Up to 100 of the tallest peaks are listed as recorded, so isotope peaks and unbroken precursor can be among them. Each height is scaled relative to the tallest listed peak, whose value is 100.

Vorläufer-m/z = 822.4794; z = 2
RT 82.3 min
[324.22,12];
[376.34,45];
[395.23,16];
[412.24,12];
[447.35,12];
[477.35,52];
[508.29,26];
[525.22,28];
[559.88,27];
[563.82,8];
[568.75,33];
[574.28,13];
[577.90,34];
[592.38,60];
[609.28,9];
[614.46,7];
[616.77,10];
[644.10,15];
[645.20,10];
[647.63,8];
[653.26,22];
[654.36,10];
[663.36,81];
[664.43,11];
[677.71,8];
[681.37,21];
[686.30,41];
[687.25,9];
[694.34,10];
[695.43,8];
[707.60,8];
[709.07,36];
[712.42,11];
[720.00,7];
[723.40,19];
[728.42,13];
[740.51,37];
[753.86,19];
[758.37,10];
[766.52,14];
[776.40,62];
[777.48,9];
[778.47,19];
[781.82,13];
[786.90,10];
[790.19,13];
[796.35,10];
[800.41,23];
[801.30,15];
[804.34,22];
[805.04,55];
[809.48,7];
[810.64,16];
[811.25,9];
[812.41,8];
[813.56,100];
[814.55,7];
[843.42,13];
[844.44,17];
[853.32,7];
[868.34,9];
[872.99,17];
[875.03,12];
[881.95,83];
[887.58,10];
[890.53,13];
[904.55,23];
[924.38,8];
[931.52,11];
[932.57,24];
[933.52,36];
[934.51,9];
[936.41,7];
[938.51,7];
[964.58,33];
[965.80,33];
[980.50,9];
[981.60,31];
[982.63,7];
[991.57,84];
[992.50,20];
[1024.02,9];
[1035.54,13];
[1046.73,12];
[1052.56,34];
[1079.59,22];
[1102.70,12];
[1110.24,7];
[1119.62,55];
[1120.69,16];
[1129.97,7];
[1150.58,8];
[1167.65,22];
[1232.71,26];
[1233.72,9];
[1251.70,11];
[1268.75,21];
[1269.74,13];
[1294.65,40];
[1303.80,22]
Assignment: QVLALQSQLADTK[+229.1629] (0.99)
Chemical formula: C69[13C]4H127N18[15N]O23 | Monoisotopic mass: 1642.9457 Da | Precursor mass error: -0.9 ppm | Intensity explained: 50% | Protein match: Myosin-10 (MYH10, P35580) | Position in protein: 1365-1377 | Measured neutral mass: 1642.944 Da | Order not fixed by the main ion series: Q1-V2
Identified fragments: 813.56 precursor-H2O^2, 991.57 y7, 663.36 y4, 776.40 y5, 592.38 y3, 1119.62 y8, 477.35 y2, 376.34 y1, 740.51 b7, 709.07 y11^2, 1052.56 b10, 964.58 b9-NH3, 981.60 b9, 525.22 b5, 1232.71 y9, 508.29 b5-NH3, 904.55 y6, 1167.65 b11, 1303.80 y10, 1268.75 b12, 992.50 y7+i, 723.40 b7-NH3, 395.23 b4-NH3, 1120.69 y8+i, 1035.54 b10-NH3, 1269.74 b12+i, 412.24 b4, 324.22 b3-NH3, 664.43 y4+i, 1251.70 b12-NH3, 777.48 y5+i, 1233.72 y9+i, 1150.58 b11-NH3, 982.63 b9+i

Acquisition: The biological material was derived from Homo sapiens. Conditions of this sample: strain: SH-SY5Y; material: cell lysate; extract: streptavidin enrichment of probe-labelled proteins. The digesting enzyme was trypsin. Recorded with CID fragmentation (instrument: Orbitrap Fusion Lumos). Expect fragment mass errors of up to 0.5 m/z.